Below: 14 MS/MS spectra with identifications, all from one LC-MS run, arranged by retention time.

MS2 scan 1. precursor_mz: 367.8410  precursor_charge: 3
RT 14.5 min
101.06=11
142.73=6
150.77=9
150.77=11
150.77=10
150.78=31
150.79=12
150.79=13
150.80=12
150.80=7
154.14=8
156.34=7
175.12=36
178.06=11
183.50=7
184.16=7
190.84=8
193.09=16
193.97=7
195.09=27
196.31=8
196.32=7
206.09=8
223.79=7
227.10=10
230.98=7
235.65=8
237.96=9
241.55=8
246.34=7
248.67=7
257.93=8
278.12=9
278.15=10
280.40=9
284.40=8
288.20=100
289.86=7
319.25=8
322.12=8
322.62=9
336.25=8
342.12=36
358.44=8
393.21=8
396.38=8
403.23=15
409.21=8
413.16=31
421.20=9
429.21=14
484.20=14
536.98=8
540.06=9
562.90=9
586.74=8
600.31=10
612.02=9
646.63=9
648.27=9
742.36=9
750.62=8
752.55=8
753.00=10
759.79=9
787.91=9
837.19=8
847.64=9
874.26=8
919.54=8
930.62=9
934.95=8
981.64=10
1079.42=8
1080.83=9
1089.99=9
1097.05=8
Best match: GHM(ox)AANTDIR (prob. 0.99)
Cleavages seen: 7 of 9
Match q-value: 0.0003
Organism: Chlamydomonas reinhardtii
Assigned peaks: y2 288.20; b3 342.12; y1 175.12; b4 413.16; b2 195.09; y3 403.23; b5 484.20; y5-18 600.31; b3-64 278.12

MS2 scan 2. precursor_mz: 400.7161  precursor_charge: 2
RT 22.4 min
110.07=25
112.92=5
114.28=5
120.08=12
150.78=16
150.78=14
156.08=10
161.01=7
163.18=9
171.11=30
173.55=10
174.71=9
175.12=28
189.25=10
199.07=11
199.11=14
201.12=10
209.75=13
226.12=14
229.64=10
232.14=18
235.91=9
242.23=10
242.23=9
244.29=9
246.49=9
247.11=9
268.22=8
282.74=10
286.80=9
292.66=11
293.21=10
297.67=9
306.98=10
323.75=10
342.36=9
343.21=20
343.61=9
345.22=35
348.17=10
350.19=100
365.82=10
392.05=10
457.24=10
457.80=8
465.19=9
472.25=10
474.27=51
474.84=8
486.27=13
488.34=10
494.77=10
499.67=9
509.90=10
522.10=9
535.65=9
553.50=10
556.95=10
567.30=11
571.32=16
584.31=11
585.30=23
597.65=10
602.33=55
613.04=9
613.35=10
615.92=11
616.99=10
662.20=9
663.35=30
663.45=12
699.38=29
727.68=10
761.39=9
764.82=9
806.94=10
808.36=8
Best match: TPQELGR (prob. 0.99)
Cleavages seen: 6 of 6
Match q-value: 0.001
Organism: Chlamydomonas reinhardtii
Assigned peaks: y6^2+ 350.19; y5 602.33; y4 474.27; y3 345.22; a2 171.11; y6 699.38; y1 175.12; y5-17 585.30; y2 232.14; b2 199.11; y5-18 584.31; y5-18^2+ 292.66; y4-17 457.24

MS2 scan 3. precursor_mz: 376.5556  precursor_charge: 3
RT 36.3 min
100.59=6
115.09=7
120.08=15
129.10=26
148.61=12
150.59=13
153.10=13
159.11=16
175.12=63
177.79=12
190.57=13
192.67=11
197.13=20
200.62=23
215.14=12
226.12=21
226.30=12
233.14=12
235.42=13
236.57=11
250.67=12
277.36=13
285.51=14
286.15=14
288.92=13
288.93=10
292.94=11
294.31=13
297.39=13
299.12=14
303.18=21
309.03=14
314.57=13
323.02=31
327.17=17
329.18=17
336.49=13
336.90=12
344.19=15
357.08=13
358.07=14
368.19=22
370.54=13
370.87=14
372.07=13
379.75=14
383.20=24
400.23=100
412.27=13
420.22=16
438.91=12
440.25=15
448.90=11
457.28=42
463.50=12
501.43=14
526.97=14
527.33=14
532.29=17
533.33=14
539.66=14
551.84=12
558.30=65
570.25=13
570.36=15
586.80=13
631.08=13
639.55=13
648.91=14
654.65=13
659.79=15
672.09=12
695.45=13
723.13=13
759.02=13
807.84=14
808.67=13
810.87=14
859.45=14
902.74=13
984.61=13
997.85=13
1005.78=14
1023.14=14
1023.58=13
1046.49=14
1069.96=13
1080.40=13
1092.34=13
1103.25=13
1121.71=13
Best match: KSQLLSAPQR (prob. 0.99)
Cleavages seen: 6 of 9
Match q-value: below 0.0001
Organism: Chlamydomonas reinhardtii
Assigned peaks: y3 400.23; y5 558.30; y1 175.12; b4 457.28; y3-17 383.20; y3^2+ 200.62; y2 303.18; b3-17 327.17; internal SQL 329.18; b3 344.19; b5 570.36; b4-17 440.25; y2-17 286.15

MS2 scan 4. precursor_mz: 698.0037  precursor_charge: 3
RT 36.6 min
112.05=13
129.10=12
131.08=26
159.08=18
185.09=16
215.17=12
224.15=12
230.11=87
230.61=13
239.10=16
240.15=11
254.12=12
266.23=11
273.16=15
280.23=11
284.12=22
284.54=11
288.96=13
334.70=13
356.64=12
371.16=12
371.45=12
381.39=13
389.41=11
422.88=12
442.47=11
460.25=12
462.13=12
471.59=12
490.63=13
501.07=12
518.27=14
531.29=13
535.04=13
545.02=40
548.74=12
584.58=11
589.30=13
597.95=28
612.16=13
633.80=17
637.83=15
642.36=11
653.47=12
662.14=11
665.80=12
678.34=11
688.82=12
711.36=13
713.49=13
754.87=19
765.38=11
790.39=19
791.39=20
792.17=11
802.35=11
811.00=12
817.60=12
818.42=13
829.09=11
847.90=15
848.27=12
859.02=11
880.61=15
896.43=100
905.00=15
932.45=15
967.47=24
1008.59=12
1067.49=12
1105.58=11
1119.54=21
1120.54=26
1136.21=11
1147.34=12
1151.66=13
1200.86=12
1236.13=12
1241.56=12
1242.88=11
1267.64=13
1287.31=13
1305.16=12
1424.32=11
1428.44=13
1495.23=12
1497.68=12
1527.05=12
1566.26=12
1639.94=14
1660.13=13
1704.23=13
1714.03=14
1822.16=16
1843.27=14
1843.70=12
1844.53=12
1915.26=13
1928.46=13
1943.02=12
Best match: SAAAPDASSSKPAADAYANAQK (prob. 0.99)
Cleavages seen: 11 of 21
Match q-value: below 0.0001
Organism: Chlamydomonas reinhardtii
Assigned peaks: y18^2+ 896.43; b3 230.11; y11 13C 1120.54; a2 131.08; y20^2+ 967.47; internal APD 284.12; y11 1119.54; y15^2+ 754.87; y16^2+ 790.39; b2 159.08; y17^2+ 847.90; y14^2+ 711.36; y5 531.29; y1-18 129.10; y4 460.25; internal PDAS 371.16; y7 765.38

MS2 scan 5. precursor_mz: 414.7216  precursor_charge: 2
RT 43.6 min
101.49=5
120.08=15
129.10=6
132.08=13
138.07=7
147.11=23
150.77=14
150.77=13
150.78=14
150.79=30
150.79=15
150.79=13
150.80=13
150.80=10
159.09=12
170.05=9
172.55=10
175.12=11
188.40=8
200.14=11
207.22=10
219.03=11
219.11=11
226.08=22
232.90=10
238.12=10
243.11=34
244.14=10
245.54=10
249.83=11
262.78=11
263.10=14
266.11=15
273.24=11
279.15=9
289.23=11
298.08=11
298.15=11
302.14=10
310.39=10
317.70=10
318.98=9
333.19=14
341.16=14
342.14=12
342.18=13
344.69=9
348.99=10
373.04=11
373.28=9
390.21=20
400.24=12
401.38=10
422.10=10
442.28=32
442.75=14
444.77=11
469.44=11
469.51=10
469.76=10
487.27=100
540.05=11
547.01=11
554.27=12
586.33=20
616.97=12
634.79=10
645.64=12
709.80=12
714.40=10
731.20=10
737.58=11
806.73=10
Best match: NQVPGWK (prob. 0.99)
Cleavages seen: 6 of 6
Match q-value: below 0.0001
Organism: Chlamydomonas reinhardtii
Assigned peaks: y4 487.27; b2 243.11; y1 147.11; b2-17 226.08; y3 390.21; y5 586.33; internal PGW 341.16; y2 333.19; b3 342.18; immonium W 159.09; y4^2+ 244.14; y6 714.40; y1-18 129.10

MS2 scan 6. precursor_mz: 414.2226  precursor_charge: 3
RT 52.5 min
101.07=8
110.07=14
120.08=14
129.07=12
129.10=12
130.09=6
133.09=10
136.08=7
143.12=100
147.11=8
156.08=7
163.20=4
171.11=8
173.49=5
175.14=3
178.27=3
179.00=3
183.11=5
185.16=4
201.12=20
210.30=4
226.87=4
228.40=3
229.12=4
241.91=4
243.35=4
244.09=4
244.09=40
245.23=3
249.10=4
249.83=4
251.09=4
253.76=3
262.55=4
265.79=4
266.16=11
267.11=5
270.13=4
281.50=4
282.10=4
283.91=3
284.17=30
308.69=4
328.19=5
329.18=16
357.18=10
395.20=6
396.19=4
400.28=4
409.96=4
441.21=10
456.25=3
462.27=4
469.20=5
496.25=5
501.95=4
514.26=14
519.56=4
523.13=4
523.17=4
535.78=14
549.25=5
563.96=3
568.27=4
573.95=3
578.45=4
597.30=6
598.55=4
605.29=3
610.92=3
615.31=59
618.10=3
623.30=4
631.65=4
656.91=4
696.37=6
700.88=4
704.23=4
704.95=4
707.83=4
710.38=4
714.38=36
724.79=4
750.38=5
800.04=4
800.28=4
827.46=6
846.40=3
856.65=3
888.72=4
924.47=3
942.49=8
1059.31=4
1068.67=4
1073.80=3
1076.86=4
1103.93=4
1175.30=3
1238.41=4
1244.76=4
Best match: GLGADLVTTEHK (prob. 0.99)
Cleavages seen: 8 of 11
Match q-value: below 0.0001
Organism: Chlamydomonas reinhardtii
Assigned peaks: a2 143.12; y5 615.31; internal GAD 244.09; y6 714.38; y2 284.17; internal VT 201.12; y4 514.26; y10^2+ 535.78; immonium H 110.07; internal GA 129.07; y1-18 129.10; y2-18 266.16; internal LGAD 357.18; y8 942.49; b2 171.11; internal GA-28 101.07; y1 147.11; y6-18 696.37; y5-18 597.30; y1-17 130.09; y7 827.46; y3-18 395.20; internal TTEH 469.20; internal EH 267.11; internal VT-18 183.11; y4-18 496.25; internal DLV 328.19; internal EH-18 249.10; internal DL 229.12; b5-18 396.19; y8-18 924.47

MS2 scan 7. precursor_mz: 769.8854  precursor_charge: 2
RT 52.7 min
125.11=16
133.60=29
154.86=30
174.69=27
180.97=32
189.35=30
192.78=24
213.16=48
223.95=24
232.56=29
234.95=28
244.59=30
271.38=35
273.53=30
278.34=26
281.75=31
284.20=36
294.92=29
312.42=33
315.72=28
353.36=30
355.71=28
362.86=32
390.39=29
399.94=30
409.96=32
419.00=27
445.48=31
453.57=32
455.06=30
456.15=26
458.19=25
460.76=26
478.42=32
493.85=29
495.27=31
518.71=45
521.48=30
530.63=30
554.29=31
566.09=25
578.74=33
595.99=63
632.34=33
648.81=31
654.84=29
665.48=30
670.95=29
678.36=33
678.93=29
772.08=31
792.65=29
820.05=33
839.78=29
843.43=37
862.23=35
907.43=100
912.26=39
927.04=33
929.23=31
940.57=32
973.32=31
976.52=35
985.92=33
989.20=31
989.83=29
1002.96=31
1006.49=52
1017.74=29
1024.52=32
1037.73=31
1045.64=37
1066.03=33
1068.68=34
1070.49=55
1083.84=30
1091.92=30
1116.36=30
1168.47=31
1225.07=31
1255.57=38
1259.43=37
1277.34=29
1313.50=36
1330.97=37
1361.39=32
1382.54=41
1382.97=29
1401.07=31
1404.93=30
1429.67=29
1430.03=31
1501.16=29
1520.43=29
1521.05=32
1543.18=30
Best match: VLAGQYGGDTGM(ox)VVR (prob. 0.90)
Cleavages seen: 5 of 14
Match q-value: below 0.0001
Organism: Chlamydomonas reinhardtii
Assigned peaks: y9 907.43; y10 1070.49; y10-64 1006.49; b2 213.16; y12 1255.57; y9-64 843.43; b3 284.20; b6 632.34; y6 678.36

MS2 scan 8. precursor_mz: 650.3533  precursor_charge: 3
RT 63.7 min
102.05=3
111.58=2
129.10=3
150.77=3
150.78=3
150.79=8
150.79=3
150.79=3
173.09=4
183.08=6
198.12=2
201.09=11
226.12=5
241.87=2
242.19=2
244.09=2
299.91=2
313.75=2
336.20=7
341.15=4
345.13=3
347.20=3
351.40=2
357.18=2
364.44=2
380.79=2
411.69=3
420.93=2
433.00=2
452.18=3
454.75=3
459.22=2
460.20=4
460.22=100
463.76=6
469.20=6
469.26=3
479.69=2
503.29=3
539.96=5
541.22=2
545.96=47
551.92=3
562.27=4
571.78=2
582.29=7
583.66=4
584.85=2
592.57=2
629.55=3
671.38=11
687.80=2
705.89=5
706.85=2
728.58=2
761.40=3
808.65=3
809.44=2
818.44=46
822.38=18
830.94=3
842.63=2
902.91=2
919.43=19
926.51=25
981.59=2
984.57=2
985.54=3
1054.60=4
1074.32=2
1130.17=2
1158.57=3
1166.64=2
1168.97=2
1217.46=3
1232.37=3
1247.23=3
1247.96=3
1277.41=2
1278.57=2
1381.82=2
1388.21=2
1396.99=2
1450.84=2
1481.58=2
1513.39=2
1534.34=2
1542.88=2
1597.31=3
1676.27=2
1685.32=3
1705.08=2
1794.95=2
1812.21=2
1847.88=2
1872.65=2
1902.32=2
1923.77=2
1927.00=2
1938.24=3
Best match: EAIPQDQIKPGTPASALGR (prob. 0.90)
Cleavages seen: 7 of 18
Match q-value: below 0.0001
Organism: Chlamydomonas reinhardtii
Assigned peaks: y16^3+ 545.96; y16^2+ 818.44; y10 926.51; b2 201.09; y7 671.38; y7^2+ 336.20; internal PQDQI 582.29; y10^2+ 463.76; b2-18 183.08; internal PQDQ 469.20; y14^2+ 705.89; y17^3+ 583.66; a2 173.09; y11 1054.60; internal PQD 341.15; a1 102.05; y5 503.29; y15-17^2+ 761.40; y10-18^2+ 454.75; internal DQI 357.18; y16-18^2+ 809.44

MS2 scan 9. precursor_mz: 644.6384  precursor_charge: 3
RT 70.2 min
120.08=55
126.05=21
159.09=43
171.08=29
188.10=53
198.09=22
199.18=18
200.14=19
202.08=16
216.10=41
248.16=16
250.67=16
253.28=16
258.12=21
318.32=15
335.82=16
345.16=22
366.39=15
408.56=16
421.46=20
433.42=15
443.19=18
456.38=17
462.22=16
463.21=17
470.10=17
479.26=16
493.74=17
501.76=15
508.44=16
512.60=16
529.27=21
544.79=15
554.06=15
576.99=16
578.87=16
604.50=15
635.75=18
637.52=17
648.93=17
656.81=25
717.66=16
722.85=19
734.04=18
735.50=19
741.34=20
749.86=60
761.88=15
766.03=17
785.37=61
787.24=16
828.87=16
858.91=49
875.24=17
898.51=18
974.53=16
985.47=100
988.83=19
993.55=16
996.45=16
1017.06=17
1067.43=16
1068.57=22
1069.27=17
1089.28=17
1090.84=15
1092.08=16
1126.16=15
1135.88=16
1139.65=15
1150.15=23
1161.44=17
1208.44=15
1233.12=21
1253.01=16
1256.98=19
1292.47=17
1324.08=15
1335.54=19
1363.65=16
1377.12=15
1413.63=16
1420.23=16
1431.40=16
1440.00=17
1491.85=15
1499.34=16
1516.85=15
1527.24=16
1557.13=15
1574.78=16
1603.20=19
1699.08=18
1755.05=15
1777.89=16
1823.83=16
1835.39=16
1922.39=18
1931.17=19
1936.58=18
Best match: NTFAWNNVNDINSHGTK (prob. 0.90)
Cleavages seen: 7 of 16
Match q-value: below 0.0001
Organism: Chlamydomonas reinhardtii
Assigned peaks: y9 985.47; y14^2+ 785.37; y13^2+ 749.86; immonium F 120.08; a2 188.10; y15^2+ 858.91; immonium W 159.09; b2 216.10; y12^2+ 656.81; b2-18 198.09; b3-18 345.16; y5 529.27; y13-17^2+ 741.34; internal NVND 443.19; y2 248.16

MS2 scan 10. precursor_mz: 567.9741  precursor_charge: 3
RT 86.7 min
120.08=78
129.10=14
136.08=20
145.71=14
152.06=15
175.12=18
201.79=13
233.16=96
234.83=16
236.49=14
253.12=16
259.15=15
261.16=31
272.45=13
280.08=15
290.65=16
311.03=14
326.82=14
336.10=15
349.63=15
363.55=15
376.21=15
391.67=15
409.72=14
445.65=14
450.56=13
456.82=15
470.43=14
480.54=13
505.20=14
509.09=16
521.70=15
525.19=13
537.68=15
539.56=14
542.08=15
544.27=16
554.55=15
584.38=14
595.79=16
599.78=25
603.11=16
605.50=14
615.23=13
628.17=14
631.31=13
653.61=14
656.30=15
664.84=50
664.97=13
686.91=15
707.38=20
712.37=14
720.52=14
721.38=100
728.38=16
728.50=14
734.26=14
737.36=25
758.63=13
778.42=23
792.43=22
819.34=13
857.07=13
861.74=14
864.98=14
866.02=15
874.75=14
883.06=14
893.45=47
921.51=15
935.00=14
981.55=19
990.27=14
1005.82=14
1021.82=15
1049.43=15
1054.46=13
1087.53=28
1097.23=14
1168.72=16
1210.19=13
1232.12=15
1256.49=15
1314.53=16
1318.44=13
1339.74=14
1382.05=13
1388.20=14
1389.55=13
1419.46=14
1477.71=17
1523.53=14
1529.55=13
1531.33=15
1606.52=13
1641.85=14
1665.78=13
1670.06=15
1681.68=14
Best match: FILLQGHGEFATVNR (prob. 0.90)
Cleavages seen: 6 of 14
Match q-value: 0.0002
Organism: Chlamydomonas reinhardtii
Assigned peaks: y13^2+ 721.38; a2 233.16; immonium F 120.08; y12^2+ 664.84; y8 893.45; b2 261.16; y10 1087.53; y11-17^2+ 599.78; y6 707.38; y1 175.12; y10^2+ 544.27; y13-18^2+ 712.37

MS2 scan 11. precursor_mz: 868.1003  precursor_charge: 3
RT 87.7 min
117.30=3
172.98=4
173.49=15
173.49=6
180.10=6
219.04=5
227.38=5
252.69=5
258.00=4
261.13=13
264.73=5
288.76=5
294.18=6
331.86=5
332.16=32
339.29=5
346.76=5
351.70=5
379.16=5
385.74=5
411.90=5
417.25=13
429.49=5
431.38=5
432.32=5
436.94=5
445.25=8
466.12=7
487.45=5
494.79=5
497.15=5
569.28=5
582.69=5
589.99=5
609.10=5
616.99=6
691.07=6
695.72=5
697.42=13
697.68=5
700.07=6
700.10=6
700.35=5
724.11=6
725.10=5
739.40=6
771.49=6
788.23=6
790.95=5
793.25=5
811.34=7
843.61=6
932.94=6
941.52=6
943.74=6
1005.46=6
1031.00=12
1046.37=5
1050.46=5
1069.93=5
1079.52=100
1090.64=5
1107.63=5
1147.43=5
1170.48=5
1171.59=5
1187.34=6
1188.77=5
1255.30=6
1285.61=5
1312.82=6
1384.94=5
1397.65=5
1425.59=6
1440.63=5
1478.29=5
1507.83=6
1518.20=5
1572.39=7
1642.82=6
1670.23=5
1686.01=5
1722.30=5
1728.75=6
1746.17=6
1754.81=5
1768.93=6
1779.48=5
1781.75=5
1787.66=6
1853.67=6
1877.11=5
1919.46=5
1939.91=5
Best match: IM(ox)ALPPVGQEVGENENTREDIFK (prob. 0.90)
Cleavages seen: 6 of 22
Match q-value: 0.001
Organism: Chlamydomonas reinhardtii
Assigned peaks: y19^2+ 1079.52; b3 332.16; b2 261.13; a4 417.25; y18^2+ 1031.00; b4 445.25; y2 294.18; y16^2+ 932.94; y21^2+ 1171.59

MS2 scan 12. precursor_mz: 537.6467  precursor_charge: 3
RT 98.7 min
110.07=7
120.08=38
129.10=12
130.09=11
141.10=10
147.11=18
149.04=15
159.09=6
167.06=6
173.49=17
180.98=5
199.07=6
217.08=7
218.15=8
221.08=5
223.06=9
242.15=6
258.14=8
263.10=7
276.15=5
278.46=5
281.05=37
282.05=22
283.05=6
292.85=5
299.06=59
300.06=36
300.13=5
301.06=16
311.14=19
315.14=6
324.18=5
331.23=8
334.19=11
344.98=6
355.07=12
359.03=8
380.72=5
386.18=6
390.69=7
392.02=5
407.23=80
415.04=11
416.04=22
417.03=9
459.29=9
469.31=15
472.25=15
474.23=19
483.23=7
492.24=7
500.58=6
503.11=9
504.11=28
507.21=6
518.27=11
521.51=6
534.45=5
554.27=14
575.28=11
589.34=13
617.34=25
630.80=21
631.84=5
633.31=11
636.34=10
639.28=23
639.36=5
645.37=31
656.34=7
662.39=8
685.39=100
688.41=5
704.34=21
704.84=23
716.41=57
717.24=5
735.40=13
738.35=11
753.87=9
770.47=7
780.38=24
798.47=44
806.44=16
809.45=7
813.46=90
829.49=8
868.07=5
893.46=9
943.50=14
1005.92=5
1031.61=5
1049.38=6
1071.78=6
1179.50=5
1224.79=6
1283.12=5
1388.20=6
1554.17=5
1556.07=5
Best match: KGALVSELPAWQALK (prob. 0.99)
Cleavages seen: 8 of 14
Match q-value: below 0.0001
Organism: Chlamydomonas reinhardtii
Assigned peaks: b7 685.39; y7 813.46; y7^2+ 407.23; y6 716.41; b8 798.47; b3-18^2+ 120.08; y5 645.37; y1 147.11; b5 469.31; internal PAWQA 554.27; y1-18 129.10; b7-18^2+ 334.19; y1-17 130.09; y4 459.29; y3 331.23; internal PAWQ 483.23; a8 770.47; immonium W 159.09; internal GAL 242.15; internal AWQ 386.18

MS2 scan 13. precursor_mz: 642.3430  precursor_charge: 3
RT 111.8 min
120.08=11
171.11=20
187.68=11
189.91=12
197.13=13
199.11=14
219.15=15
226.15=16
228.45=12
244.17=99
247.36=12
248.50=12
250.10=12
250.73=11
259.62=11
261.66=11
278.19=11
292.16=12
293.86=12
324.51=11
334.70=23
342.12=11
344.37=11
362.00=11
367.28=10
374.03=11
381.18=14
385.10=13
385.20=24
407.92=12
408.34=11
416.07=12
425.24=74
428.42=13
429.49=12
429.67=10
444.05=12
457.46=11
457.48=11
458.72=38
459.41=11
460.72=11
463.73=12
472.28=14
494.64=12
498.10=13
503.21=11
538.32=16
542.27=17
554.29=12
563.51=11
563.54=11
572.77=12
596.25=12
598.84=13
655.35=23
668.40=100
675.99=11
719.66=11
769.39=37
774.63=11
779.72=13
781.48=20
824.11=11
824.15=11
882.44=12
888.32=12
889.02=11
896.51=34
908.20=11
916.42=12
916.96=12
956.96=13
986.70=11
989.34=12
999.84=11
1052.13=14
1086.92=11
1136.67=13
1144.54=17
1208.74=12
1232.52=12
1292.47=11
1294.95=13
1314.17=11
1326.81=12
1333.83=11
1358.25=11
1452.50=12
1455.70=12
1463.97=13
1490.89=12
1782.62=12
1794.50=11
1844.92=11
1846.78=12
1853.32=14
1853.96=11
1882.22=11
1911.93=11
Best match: TPPM(ox)VLNM(ox)LDLPVLDPK (prob. 0.95)
Cleavages seen: 10 of 16
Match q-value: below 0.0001
Organism: Chlamydomonas reinhardtii
Assigned peaks: y6 668.40; y2 244.17; internal DLPV 425.24; b7 769.39; y8 896.51; b6 655.35; y6^2+ 334.70; a2 171.11; y7 781.48; b10 1144.54; b5 542.27; y2-18 226.15; y4 472.28; b2 199.11; b8 916.42

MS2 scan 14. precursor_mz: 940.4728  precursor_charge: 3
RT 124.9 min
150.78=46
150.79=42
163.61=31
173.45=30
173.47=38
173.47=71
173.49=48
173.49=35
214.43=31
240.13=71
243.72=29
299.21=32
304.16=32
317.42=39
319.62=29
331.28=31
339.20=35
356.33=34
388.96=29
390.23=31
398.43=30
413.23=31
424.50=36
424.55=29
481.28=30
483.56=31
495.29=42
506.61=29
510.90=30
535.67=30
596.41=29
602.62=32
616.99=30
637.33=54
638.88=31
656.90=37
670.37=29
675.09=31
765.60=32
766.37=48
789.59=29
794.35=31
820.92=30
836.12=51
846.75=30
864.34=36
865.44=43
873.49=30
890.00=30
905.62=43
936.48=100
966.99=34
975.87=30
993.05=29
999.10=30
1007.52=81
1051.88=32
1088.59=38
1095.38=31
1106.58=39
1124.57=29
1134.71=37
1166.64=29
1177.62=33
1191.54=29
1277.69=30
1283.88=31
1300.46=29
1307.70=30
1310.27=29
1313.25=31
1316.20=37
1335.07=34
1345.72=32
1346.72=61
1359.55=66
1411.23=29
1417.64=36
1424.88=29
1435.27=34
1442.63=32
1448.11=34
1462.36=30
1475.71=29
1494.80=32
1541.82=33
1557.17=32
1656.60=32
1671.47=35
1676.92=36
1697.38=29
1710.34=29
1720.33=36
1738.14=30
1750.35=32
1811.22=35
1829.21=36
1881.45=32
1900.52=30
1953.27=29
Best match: LAPNVFSDAWSTGGAPAAVAAVEAYVER (prob. 0.90)
Cleavages seen: 10 of 27
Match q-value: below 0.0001
Assigned peaks: y8 936.48; y9 1007.52; y5 637.33; y6 766.37; y7 865.44; b5 495.29; y10 1106.58; y11 1177.62; y2 304.16; y13 1345.72

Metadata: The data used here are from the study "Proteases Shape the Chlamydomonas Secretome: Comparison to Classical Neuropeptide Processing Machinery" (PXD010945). This one is from Chlamydomonas reinhardtii. Sample details: material: soluble secretome of mating gametes; extract: SDS-PAGE gel slice, tryptic digest. The sample was digested using trypsin. Instrument | Orbitrap Fusion.